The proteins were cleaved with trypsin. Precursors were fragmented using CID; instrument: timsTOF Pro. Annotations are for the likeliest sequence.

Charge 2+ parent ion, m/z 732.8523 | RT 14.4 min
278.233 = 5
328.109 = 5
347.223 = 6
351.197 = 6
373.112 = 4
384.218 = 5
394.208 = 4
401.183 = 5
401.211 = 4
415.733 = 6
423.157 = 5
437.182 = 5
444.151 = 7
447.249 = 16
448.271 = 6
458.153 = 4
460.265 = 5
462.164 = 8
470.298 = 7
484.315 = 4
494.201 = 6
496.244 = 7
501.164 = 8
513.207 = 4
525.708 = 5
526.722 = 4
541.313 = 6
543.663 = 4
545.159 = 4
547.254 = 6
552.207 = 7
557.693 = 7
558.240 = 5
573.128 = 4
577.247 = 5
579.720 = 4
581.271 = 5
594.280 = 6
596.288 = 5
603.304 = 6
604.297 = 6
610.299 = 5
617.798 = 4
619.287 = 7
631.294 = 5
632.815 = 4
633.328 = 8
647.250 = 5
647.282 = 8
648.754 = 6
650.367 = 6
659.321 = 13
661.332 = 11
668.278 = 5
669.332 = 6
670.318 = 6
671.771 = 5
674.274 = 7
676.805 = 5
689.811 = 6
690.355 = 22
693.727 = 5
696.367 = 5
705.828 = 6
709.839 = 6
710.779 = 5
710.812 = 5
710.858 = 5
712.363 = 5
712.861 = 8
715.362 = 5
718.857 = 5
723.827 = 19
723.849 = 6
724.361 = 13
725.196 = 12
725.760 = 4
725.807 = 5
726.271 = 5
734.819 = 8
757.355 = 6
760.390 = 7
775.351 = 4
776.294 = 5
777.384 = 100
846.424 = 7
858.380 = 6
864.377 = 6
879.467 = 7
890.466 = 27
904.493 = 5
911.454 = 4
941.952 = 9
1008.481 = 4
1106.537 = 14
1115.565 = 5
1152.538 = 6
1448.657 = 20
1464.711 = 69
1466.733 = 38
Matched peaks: nothing assigned
Best hit: unknown
Observed mass: 1463.690 Da